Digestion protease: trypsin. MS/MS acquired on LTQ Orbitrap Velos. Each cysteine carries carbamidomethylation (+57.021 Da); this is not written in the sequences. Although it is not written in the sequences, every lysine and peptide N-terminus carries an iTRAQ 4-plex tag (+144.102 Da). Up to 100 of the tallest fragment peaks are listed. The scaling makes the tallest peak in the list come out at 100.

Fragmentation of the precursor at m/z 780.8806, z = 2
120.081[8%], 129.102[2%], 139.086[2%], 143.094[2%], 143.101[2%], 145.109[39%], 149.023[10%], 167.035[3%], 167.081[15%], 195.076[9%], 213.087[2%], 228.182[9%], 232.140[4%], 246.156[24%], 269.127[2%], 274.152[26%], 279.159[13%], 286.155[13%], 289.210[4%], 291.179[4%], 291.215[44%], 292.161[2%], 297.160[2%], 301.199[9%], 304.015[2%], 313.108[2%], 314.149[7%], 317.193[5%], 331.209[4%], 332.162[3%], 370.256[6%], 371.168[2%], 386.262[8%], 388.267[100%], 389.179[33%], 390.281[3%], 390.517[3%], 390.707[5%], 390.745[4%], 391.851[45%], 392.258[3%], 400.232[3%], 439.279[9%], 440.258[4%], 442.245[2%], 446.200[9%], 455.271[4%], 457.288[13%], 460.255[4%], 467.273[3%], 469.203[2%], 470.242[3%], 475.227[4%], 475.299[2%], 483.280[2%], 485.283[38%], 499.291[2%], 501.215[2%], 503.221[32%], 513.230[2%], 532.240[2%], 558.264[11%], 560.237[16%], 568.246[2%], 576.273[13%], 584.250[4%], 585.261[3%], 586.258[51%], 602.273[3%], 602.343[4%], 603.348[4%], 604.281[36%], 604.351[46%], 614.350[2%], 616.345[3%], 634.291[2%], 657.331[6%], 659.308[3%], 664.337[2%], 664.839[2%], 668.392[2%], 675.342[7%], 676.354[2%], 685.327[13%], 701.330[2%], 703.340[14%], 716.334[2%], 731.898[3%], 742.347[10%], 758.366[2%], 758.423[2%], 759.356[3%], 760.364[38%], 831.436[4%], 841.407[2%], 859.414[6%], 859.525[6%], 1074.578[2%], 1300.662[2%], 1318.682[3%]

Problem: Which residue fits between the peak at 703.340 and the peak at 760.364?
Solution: Peak-to-peak difference 57.024; matches glycine (G), residue mass 57.021.

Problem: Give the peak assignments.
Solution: 120.081: F immonium, 145.109: intact tag, 246.156: a1, 274.152: b1, 291.215: y1, 370.256: y2-H2O, 371.168: b2-H2O, 388.267: y2, 389.179: b2, 446.200: b3, 457.288: y3-H3PO4, 470.242: y7-H2O 2+, 475.227: a4, 503.221: b4, 586.258: b5-H2O, 604.351: y4-H3PO4, 675.342: a6, 685.327: b6-H2O, 703.340: b6, 731.898: prec-H3PO4 2+, 742.347: b7-H2O, 760.364: b7

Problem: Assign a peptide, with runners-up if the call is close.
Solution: EDGGTVGVFS[Phospho]PK
Posterior probability: 99%
Competing matches: none

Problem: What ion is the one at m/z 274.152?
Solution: The signal at m/z 274.152 corresponds to b1, namely the first residue (E), charge 1+.

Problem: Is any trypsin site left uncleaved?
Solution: It has none.

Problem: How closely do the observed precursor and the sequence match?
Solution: Referenced to the computed m/z of 780.8811, the error is -0.6 ppm.